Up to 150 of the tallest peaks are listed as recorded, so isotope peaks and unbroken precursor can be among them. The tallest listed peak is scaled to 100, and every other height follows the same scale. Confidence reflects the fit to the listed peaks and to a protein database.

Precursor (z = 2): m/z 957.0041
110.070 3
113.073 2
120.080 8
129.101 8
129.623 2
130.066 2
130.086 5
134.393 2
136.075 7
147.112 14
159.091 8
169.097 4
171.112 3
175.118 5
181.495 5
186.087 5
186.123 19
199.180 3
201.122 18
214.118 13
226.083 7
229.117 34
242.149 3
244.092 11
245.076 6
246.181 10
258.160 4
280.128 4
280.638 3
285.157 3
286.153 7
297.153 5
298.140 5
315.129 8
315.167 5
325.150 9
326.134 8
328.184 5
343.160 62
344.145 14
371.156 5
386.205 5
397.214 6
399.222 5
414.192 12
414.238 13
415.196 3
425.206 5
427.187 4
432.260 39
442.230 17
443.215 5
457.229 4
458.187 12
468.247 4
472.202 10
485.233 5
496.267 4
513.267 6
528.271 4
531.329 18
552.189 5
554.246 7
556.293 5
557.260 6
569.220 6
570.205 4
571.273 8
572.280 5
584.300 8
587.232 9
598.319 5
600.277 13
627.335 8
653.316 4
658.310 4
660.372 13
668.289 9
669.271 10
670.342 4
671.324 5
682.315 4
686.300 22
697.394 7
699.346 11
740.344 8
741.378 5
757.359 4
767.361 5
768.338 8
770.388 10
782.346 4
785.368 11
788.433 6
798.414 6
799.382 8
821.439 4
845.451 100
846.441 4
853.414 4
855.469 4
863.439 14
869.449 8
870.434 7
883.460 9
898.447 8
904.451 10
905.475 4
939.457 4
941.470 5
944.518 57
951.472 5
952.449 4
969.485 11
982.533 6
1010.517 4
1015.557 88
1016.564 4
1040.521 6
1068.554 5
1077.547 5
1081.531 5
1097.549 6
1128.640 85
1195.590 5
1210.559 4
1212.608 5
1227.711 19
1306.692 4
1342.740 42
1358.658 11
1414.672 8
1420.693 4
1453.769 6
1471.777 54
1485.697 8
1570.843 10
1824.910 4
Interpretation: VENVEDVLAVGQEVWVK [confident]
Modifications: none
Error: -0.3 ppm
Matched intensity: 69%
Bonds covered: 15 of 16
Protein: S1 RNA binding domain-containing protein (TGME49_211670, A0A125YJ44)
Protein positions: 70-86
Taxon: Toxoplasma gondii
Neutral mass: 1911.994 Da
Fragment annotation:
147.11  y1
246.18  y2
432.26  y3
531.33  y4
660.37  y5
788.43  y6
845.45  y7
944.52  y8
1015.56  y9
1128.64  y10
1227.71  y11
1342.74  y12
1471.78  y13
1570.84  y14
229.12  b2
343.16  b3
442.23  b4
571.27  b5
686.30  b6
785.37  b7
898.45  b8
969.49  b9
1068.55  b10
129.10  y1-H2O
130.09  y1-NH3
1453.77  y13-H2O
325.15  b3-H2O
326.13  b3-NH3
425.21  b4-NH3
554.25  b5-NH3
668.29  b6-H2O
669.27  b6-NH3
767.36  b7-H2O
768.34  b7-NH3
951.47  b9-H2O
201.12  a2
315.17  a3
171.11  AV internal
186.09  GQ internal
186.12  NV-CO internal
214.12  NV internal
226.08  EN-H2O internal
244.09  EN internal
245.08  ED internal
258.16  VW-CO internal
285.16  VGQ internal
286.15  VW internal
315.13  GQE internal
328.18  DVL internal
344.15  VED internal
399.22  DVLA internal
415.20  EVW internal
443.22  VEDV internal
457.23  EDVL internal
458.19  NVED internal
472.20  ENVE internal
159.09  imm(W)
572.28  b5 iso1
1016.56  y9 iso1

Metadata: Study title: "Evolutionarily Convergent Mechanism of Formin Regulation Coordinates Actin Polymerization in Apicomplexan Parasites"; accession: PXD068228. The origin of the sample is Toxoplasma gondii ME49. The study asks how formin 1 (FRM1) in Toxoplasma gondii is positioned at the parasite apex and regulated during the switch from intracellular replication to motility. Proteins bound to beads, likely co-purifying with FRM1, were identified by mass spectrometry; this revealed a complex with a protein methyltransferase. Sample conditions: strain: ME49; extract: in-gel tryptic digest. The proteins were cleaved with trypsin. Mass spectrometer: Orbitrap Eclipse.